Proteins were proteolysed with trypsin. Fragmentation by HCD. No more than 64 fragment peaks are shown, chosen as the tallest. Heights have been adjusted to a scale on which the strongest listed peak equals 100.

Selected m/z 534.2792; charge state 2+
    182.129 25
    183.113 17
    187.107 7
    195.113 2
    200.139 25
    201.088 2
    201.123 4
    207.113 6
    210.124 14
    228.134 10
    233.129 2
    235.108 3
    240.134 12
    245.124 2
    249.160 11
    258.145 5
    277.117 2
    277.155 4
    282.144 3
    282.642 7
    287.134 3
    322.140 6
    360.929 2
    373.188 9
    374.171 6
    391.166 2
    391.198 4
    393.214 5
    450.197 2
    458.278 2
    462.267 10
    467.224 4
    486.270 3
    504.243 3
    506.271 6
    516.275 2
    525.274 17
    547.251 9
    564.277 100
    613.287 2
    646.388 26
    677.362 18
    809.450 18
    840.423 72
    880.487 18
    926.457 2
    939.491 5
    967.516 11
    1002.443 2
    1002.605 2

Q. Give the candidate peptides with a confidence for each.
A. QVYIPYER
Estimated confidence: 0.99
Alternatives: -

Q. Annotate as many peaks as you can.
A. 467.224 [y3], 564.277 [y4], 282.642 [y4++], 677.362 [y5], 840.423 [y6], 939.491 [y7], 228.134 [b2], 391.198 [b3], 287.134 [y2-NH3], 450.197 [y3-NH3], 547.251 [y4-NH3], 210.124 [b2-H2O], 373.188 [b3-H2O], 374.171 [b3-NH3], 486.270 [b4-H2O], 200.139 [a2], 525.274 [prec-H2O++], 249.160 [int YI-CO], 277.155 [int YI]
Another precursor seems to contribute: VSAYIASISR, 2+, precursor 533.80. Ions: 187.107 [b2], 258.145 [b3], 462.267 [y4], 646.388 [y6], 809.450 [y7], 880.487 [y8], 967.516 [y9]